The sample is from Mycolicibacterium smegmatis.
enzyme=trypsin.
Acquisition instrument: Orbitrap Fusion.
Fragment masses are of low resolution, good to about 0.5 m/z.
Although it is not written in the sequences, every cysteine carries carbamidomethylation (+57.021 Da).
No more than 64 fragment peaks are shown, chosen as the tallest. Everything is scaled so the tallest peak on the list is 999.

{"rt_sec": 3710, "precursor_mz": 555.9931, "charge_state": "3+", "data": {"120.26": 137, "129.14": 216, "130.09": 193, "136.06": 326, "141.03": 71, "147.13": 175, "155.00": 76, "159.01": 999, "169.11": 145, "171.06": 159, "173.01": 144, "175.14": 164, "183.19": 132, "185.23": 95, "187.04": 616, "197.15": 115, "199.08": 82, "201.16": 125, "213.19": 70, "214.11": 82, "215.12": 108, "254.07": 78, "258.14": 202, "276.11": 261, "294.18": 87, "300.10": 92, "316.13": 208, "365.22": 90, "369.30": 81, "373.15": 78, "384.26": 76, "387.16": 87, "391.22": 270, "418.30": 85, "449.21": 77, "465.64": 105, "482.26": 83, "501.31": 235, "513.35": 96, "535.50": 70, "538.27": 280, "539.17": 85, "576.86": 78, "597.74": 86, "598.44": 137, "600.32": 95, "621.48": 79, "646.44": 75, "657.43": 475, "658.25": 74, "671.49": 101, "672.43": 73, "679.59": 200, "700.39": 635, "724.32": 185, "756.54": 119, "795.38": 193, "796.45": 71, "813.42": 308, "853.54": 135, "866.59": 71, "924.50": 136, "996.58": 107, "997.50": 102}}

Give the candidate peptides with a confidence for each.
  IREVSDIPVGVGLGVR | 99%

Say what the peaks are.
136.06 -> b2²⁺, 175.14 -> y1, 501.31 -> y5, 600.32 -> y6, 657.43 -> y7, 658.25 -> y7 M+1, 700.39 -> b6, 756.54 -> y8, 795.38 -> b7-H2O, 813.42 -> b7, 853.54 -> y9